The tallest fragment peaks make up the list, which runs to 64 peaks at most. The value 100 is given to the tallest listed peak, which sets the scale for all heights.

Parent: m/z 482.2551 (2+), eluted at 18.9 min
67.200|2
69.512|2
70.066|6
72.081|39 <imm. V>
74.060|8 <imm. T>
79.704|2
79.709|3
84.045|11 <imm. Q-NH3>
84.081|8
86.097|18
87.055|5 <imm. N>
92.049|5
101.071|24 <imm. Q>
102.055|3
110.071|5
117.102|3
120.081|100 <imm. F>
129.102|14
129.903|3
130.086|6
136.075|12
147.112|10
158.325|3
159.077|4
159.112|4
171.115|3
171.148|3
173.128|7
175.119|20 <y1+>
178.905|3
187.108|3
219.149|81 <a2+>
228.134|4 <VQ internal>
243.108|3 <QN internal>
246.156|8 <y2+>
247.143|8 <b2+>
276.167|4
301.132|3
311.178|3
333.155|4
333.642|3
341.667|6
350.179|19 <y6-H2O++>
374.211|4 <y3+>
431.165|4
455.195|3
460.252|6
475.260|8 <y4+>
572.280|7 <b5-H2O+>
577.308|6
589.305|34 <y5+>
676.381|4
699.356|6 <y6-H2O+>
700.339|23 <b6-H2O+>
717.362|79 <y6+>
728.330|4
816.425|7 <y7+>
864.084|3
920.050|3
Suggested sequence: FVQNTQAR [0.99]
Precursor error: +2.4 ppm; Explained intensity: 72%; Bond coverage: 7 of 7; Stretches of unproven order: none

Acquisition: The sample: organism: bacterioplankton community (unclassified bacteria); material: seawater, 0.2-3 µm filter fraction (free-living bacteria); setting: coastal North Sea, 1 m depth, spring phytoplankton bloom; time: sampling day 7; time of day: 9 pm (late); fraction: gel slice 19. Cleaved with trypsin. The mass spectrometer used was Q Exactive, with HCD as the fragmentation method.